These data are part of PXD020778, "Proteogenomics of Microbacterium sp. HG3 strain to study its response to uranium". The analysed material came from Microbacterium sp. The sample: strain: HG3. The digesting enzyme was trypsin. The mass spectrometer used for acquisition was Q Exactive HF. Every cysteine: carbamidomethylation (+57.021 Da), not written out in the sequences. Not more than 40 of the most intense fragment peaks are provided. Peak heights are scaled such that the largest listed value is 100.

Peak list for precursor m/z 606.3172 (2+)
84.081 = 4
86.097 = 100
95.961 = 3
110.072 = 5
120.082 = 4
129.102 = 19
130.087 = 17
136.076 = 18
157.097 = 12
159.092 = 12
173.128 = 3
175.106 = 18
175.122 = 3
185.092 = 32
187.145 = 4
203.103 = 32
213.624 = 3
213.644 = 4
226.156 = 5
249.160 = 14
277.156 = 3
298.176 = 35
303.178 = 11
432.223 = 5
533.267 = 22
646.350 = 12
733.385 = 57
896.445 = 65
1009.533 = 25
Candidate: TTIYSITEAGR
ID confidence: confident
Competing matches: nothing close
Molecular formula: C52H86N14O19
Calculated monoisotopic mass: 1210.6194 Da
Matched intensity: 83%
Backbone bonds with an ion: 8 of 10
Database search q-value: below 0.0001
Neutral mass: 1210.620 Da
Marked peaks:
84.081 = 4 ?
86.097 = 100 imm(L/I)
95.961 = 3 ?
110.072 = 5 ?
120.082 = 4 ?
129.102 = 19 ?
130.087 = 17 ?
136.076 = 18 imm(Y)
157.097 = 12 ?
159.092 = 12 ?
173.128 = 3 ?
175.106 = 18 a2+
175.122 = 3 y1+
185.092 = 32 b2-H2O+
187.145 = 4 ?
203.103 = 32 b2+
213.624 = 3 ?
213.644 = 4 ?
226.156 = 5 ?
249.160 = 14 int(IY-CO)
277.156 = 3 int(IY)
298.176 = 35 b3-H2O+
303.178 = 11 y3+
432.223 = 5 y4+
533.267 = 22 y5+
646.350 = 12 y6+
733.385 = 57 y7+
896.445 = 65 y8+
1009.533 = 25 y9+